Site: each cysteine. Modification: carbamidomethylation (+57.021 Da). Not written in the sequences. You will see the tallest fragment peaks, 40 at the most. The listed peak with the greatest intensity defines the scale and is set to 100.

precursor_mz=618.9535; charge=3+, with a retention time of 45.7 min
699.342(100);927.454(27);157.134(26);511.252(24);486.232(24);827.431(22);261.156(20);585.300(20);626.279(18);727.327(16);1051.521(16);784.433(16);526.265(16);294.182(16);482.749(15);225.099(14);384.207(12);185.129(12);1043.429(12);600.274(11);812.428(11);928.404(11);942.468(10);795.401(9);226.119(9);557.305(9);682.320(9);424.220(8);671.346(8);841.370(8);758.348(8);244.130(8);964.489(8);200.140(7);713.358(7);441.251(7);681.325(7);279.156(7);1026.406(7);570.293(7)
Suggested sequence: VDRDVNLDSNTDSYNK
Probability: 0.99
Formula: C75H119N23O32 | Explained intensity: 61% | Backbone bonds with an ion: 11 of 15
Peak annotations:
699.342(100) [b6];927.454(27) [b8];157.134(26) [none];511.252(24) [y4];486.232(24) [b4];827.431(22) [none];261.156(20) [y2];585.300(20) [b5];626.279(18) [y5];727.327(16) [y6];1051.521(16) [none];784.433(16) [a7];526.265(16) [none];294.182(16) [none];482.749(15) [none];225.099(14) [none];384.207(12) [none];185.129(12) [none];1043.429(12) [y9];600.274(11) [none];812.428(11) [b7];928.404(11) [y8];942.468(10) [none];795.401(9) [b7-17];226.119(9) [none];557.305(9) [a5];682.320(9) [b6-17];424.220(8) [y3];671.346(8) [a6];841.370(8) [y7];758.348(8) [none];244.130(8) [y2-17];964.489(8) [none];200.140(7) [none];713.358(7) [none];441.251(7) [none];681.325(7) [none];279.156(7) [none];1026.406(7) [y9-17];570.293(7) [none]
Likely interfering peptide: ALSHKEEFFK [z=2] - 185.129 -> b2, 294.182 -> y2, 441.251 -> y3, 570.293 -> y4, 827.431 -> y6, 942.468 -> b8, 964.489 -> y7, 1051.521 -> y8

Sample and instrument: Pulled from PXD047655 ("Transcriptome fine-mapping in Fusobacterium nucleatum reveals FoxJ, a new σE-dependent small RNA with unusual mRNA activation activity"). The specimen is from Fusobacterium nucleatum subsp. nucleatum ATCC 23726. The sample: strain: ATCC 23726; material: cells; genome: NZ_CP028109.1. The proteins were cleaved with trypsin. The spectra come from Orbitrap Fusion, and fragmentation was by HCD.